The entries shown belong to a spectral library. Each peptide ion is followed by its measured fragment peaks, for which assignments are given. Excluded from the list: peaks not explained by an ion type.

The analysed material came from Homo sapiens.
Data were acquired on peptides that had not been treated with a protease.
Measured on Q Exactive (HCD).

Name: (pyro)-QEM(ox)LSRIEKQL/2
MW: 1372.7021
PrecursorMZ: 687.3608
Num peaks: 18
101.071 35 immonium Q
102.055 18 immonium E
132.102 36 y1
242.150 49 y2-H2O
243.134 56 y2-NH3
260.160 33 y2
388.117 30 b3
388.255 20 y3
612.806 36 b10-H2O²⁺
621.812 49 b10²⁺
655.358 100 parent-CH4SO²⁺
678.354 15 parent-H2O²⁺
678.845 31 parent-NH3²⁺
857.413 13 b7
922.465 19 b8-CH4SO
986.451 41 b8
1050.558 42 b9-CH4SO
1114.559 67 b9
Probability correct: 0.99

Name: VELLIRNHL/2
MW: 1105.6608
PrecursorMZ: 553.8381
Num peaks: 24
84.045 6 immonium E-H2O
86.097 100 immonium L/I
87.056 8 immonium N
102.055 12 immonium E
110.072 11 immonium H
132.102 29 y1
201.123 20 a2
215.139 9 int EL-CO
229.118 38 b2
243.134 10 int EL
269.160 3 y2
342.202 11 b3
383.242 3 y6²⁺
439.783 13 y7²⁺
488.295 5 b8²⁺
495.301 3 y8-H2O²⁺
504.306 8 y8²⁺
539.305 9 y4
545.328 9 parent-NH3²⁺
652.389 15 y5
765.472 16 y6
838.514 5 b7
878.557 20 y7
1007.601 5 y8
Probability correct: 0.99

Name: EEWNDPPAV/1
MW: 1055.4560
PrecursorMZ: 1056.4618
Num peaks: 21
159.092 4 immonium W
169.097 2 int PA
195.113 2 int PP
213.088 1 int DP
259.092 2 b2
266.150 4 int PPA
286.176 8 y3
301.129 2 int WN
365.218 2 y4-H2O
381.178 2 int DPPA
383.229 100 y4
416.156 4 int WND
430.171 1 int EWN
445.173 1 b3
498.256 6 y5
559.214 2 b4
656.229 4 b5-H2O
674.240 2 b5
754.268 1 b6-NH3
798.381 2 y7
939.383 4 b8
Probability correct: 0.99